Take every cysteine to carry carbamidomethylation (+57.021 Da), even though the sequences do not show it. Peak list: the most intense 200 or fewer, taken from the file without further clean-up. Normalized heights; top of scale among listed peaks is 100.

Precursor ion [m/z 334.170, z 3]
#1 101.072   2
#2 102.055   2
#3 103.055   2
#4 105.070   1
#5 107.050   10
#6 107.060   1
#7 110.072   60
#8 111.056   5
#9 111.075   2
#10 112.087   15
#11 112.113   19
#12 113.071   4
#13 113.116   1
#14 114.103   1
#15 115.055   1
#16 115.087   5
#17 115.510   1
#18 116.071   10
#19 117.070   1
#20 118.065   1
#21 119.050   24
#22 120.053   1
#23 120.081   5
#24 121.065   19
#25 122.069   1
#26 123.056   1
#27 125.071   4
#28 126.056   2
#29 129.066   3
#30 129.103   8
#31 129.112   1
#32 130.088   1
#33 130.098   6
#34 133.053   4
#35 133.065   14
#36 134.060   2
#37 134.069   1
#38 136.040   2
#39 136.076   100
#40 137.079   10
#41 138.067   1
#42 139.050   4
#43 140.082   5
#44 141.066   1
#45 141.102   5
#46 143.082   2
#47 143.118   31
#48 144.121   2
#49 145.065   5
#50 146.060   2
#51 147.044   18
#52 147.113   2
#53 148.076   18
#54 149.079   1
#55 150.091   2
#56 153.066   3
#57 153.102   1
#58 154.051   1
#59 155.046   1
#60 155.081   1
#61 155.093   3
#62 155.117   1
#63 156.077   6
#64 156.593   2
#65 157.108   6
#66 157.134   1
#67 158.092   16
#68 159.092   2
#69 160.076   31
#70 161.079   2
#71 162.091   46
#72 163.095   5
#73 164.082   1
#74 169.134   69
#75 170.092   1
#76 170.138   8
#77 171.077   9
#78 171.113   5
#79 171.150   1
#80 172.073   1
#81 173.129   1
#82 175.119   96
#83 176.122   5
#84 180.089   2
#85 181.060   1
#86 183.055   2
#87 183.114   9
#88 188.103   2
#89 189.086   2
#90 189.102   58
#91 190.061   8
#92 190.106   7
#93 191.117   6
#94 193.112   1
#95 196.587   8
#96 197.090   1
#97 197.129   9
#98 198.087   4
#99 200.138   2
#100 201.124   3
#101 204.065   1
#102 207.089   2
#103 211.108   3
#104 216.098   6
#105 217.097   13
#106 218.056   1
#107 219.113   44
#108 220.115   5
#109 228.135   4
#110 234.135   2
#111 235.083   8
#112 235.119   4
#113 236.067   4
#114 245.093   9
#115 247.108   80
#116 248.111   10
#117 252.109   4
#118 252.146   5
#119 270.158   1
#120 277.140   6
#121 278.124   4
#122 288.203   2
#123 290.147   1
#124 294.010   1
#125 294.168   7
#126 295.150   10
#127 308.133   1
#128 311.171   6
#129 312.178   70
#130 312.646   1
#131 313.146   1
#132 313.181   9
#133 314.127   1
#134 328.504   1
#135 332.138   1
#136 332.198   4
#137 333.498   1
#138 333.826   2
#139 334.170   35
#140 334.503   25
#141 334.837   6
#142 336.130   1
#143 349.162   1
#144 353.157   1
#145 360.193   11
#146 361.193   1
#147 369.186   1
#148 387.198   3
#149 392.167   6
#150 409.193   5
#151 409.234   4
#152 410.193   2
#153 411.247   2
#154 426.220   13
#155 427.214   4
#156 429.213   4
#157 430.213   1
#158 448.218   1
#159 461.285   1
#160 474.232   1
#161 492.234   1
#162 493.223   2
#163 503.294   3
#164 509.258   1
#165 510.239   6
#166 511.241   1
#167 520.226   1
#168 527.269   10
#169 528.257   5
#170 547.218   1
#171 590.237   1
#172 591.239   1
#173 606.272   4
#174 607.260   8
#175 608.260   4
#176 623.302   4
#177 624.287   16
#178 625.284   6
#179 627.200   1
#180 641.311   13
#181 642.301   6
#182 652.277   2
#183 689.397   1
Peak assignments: 175.12 is y1 +R | 312.18 is y2 +H | 156.59 is y2++ | 426.22 is y3 +N | 527.27 is y4 +T | 641.31 is y5 +N | 247.11 is b2 +[Delta:H(2)C(2)]-YG | 360.19 is b3 +L | 474.23 is b4 +N | 157.11 is y1-H2O | 158.09 is y1-NH3 | 294.17 is y2-H2O | 295.15 is y2-NH3 | 409.19 is y3-NH3 | 509.26 is y4-H2O | 510.24 is y4-NH3 | 623.30 is y5-H2O | 624.29 is y5-NH3 | 312.65 is y5-NH3++ | 369.19 is y6-NH3++ | 162.09 is a1 | 219.11 is a2 | 332.20 is a3 | 334.17 is p+++ | 143.12 is internal GL-CO | 171.11 is internal GL | 188.10 is internal NT-CO | 198.09 is internal NT-H2O | 200.14 is internal LN-CO | 216.10 is internal NT | 228.14 is internal LN | 252.11 is internal NH | 353.16 is internal TNH | 110.07 is imm H | 112.09 is imm R-NH3 | 136.08 is imm Y | 111.08 is imm H isotope | 137.08 is imm Y isotope | 144.12 is internal GL-CO isotope | 163.10 is a1 isotope | 176.12 is y1 isotope | 220.12 is a2 isotope | 248.11 is b2 isotope | 313.18 is y2 isotope | 334.50 is p+++ isotope | 334.84 is p+++ 2nd isotope | 361.19 is b3 isotope | 410.19 is y3-NH3 isotope | 511.24 is y4-NH3 isotope | 625.28 is y5-NH3 isotope
Best candidate: [Delta:H(2)C(2)]-YGLNTNHR (prob. 0.85)
Modified residues: an acetaldehyde adduct on the N-terminus | Theoretical neutral mass: 999.4886 Da | Intensity explained: 56% | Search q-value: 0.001 | Stretches of unproven order: Y1-G2

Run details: The sample was digested using trypsin. Fragmentation by HCD; spectra measured on Q Exactive.